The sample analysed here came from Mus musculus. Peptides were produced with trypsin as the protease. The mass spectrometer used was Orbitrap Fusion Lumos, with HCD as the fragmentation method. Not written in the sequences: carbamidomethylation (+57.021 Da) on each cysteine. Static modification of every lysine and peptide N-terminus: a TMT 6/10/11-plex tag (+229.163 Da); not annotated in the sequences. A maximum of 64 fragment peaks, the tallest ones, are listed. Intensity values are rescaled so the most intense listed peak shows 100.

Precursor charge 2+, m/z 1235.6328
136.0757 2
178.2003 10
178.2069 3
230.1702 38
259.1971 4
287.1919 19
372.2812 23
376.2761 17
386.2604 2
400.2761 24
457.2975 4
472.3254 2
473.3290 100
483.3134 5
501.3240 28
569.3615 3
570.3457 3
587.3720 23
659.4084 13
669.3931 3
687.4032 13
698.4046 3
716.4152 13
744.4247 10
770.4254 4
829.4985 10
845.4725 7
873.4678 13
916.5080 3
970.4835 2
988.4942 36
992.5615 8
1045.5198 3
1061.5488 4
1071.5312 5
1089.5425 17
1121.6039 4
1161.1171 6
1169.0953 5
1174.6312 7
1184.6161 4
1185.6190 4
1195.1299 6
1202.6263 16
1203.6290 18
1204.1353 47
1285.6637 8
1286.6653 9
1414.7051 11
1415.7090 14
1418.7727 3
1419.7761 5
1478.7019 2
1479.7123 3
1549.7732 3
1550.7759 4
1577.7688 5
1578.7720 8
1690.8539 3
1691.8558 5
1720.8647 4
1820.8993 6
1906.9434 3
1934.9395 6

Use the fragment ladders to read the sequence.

The neutral mass is 2469.251 Da for the 2+ precursor at m/z 1235.6328.

For the y series, read from the C-terminus and start from water plus a proton (19.018):
y1 376.2761: +357.2583 = K(+229.16)
y2 473.3290: +97.0529 = P
y3 587.3720: +114.0430 = N
y4 716.4152: +129.0432 = E
y5 829.4985: +113.0833 = L/I
y6 992.5615: +163.0630 = Y
y7 1121.6039: +129.0424 = E
MH+ - last y ion: 1348.65 = an unread stretch

b series, reading in from the N-terminus, initial value a proton (1.007):
b1 287.1919: +286.1846 = G with the terminal +229.16
b2 400.2761: +113.0842 = L/I
b3 501.3240: +101.0479 = T
b4 687.4032: +186.0792 = W
b5 744.4247: +57.0215 = G
b6 873.4678: +129.0431 = E
b7 988.4942: +115.0264 = D
b8 1089.5425: +101.0483 = T
b9 1202.6263: +113.0838 = L/I
b11 1478.7019: +276.0756 = a gap (could be E + M(+15.99), in either order)

The complement of y 1121.6039 lies 147.04 from b 1202.6263: M(+15.99)

The assignment is GITWGEDTLM[Oxidation]EYLENPK, and calculation gives its mass as 2469.250 Da. Telling L from I takes more than these masses.

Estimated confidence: confident, 99%
Fragment matches:
376.2761  y1
473.3290  y2
587.3720  y3
716.4152  y4
829.4985  y5
992.5615  y6
1121.6039  y7
287.1919  b1
400.2761  b2
501.3240  b3
687.4032  b4
744.4247  b5
873.4678  b6
988.4942  b7
1089.5425  b8
1202.6263  b9
1478.7019  b11
569.3615  y3-H2O
570.3457  y3-NH3
698.4046  y4-H2O
1418.7727  y10-CH4SO
483.3134  b3-H2O
669.3931  b4-H2O
970.4835  b7-H2O
1071.5312  b8-H2O
1184.6161  b9-H2O
1285.6637  b10-CH4SO
1414.7051  b11-CH4SO
1577.7688  b12-CH4SO
1690.8539  b13-CH4SO
259.1971  a1
372.2812  a2
659.4084  a4
845.4725  a6
1061.5488  a8
1174.6312  a9
1203.6290  parent-CH4SO++
136.0757  immonium Y
230.1702  tag ion
1185.6190  b9-H2O iso1
1204.1353  parent-CH4SO++ iso1
1286.6653  b10-CH4SO iso1
1415.7090  b11-CH4SO iso1
1419.7761  y10-CH4SO iso1
1479.7123  b11 iso1
1578.7720  b12-CH4SO iso1
1691.8558  b13-CH4SO iso1